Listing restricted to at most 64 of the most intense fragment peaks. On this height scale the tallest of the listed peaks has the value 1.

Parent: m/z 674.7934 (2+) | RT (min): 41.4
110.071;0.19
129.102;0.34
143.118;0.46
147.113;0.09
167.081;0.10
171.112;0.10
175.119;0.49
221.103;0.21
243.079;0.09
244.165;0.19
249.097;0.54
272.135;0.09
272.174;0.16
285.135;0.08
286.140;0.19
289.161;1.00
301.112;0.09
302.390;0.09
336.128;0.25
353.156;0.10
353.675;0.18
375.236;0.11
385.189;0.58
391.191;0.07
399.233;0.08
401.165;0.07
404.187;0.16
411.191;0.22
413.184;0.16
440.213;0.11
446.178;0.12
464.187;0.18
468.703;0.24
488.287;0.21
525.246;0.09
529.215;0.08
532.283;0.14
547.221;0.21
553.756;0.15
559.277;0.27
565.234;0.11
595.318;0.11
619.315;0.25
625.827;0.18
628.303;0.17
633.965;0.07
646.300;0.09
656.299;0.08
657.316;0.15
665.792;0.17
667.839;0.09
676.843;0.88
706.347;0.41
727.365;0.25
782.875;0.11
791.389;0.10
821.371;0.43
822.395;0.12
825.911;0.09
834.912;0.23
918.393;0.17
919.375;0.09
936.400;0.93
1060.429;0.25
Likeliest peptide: (pyro)-QMGIDDSSKDNR
Posterior probability: 99%
PTMs: cyclisation to pyroglutamate on the N-terminus; Chemical formula: C52H85N17O23S; Calculated mass: 1347.5725 Da; Error: -0.2 ppm; Matched intensity: 51%; Bonds covered: 10 of 11; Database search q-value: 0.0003; Order not shown by the fragments: Q1-M2
Fragment ions:
110.071;0.19 (?)
129.102;0.34 (?)
143.118;0.46 (internal-GI-CO)
147.113;0.09 (?)
167.081;0.10 (?)
171.112;0.10 (internal-GI)
175.119;0.49 (y1+)
221.103;0.21 (?)
243.079;0.09 (b2+)
244.165;0.19 (?)
249.097;0.54 (?)
272.135;0.09 (y2-NH3+)
272.174;0.16 (?)
285.135;0.08 (?)
286.140;0.19 (internal-GID)
289.161;1.00 (y2+)
301.112;0.09 (?)
302.390;0.09 (?)
336.128;0.25 (?)
353.156;0.10 (?)
353.675;0.18 (y6++)
375.236;0.11 (?)
385.189;0.58 (a4+)
391.191;0.07 (?)
399.233;0.08 (?)
401.165;0.07 (internal-GIDD)
404.187;0.16 (y3+)
411.191;0.22 (y7++)
413.184;0.16 (b4+)
440.213;0.11 (?)
446.178;0.12 (?)
464.187;0.18 (?)
468.703;0.24 (y8++)
488.287;0.21 (?)
525.246;0.09 (y9++)
529.215;0.08 (?)
532.283;0.14 (y4+)
547.221;0.21 (?)
553.756;0.15 (y10++)
559.277;0.27 (?)
565.234;0.11 (?)
595.318;0.11 (?)
619.315;0.25 (y5+)
625.827;0.18 (?)
628.303;0.17 (?)
633.965;0.07 (?)
646.300;0.09 (?)
656.299;0.08 (?)
657.316;0.15 (?)
665.792;0.17 (precursor-H2O++)
667.839;0.09 (?)
676.843;0.88 (?)
706.347;0.41 (y6+)
727.365;0.25 (?)
782.875;0.11 (?)
791.389;0.10 (?)
821.371;0.43 (y7+)
822.395;0.12 (?)
825.911;0.09 (?)
834.912;0.23 (?)
918.393;0.17 (y8-H2O+)
919.375;0.09 (y8-NH3+)
936.400;0.93 (y8+)
1060.429;0.25 (b10+)

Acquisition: The study's record names Mus musculus and Rattus norvegicus. Experimental condition: material: brain membrane fraction; treatment: none (input membranes); method: Q Exactive HF-X, HCD top25. Cleavage enzyme: trypsin. Fragmentation was carried out by HCD.